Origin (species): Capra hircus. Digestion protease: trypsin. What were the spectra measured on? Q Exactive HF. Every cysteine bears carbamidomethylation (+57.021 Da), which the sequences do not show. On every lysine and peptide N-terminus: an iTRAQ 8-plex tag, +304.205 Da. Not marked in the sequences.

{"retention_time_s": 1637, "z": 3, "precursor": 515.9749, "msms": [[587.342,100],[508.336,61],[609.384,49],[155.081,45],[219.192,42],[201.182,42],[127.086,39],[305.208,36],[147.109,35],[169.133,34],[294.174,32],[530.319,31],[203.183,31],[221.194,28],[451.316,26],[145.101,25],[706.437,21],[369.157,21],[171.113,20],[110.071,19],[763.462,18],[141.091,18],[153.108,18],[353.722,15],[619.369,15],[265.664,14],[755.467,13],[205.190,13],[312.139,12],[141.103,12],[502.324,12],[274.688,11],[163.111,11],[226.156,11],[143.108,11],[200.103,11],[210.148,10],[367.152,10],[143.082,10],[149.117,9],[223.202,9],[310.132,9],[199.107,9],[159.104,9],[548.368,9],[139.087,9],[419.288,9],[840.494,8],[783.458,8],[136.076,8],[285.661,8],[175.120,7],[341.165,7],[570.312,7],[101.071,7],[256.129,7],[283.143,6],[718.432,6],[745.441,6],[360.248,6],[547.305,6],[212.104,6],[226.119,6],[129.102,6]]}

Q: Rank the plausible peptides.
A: {"PQGPVGPTGK": 0.99}

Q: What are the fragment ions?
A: 101.07 (Q immonium), 256.13 (GPT internal), 353.72 (y4²⁺), 451.32 (y1), 502.32 (a2), 508.34 (y2), 530.32 (b2), 570.31 (b3-NH3), 587.34 (b3), 609.38 (y3), 706.44 (y4), 745.44 (y5-H2O), 755.47 (a5), 763.46 (y5), 783.46 (b5), 840.49 (b6)

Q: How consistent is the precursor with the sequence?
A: Computed m/z 515.9785, giving -6.9 ppm error.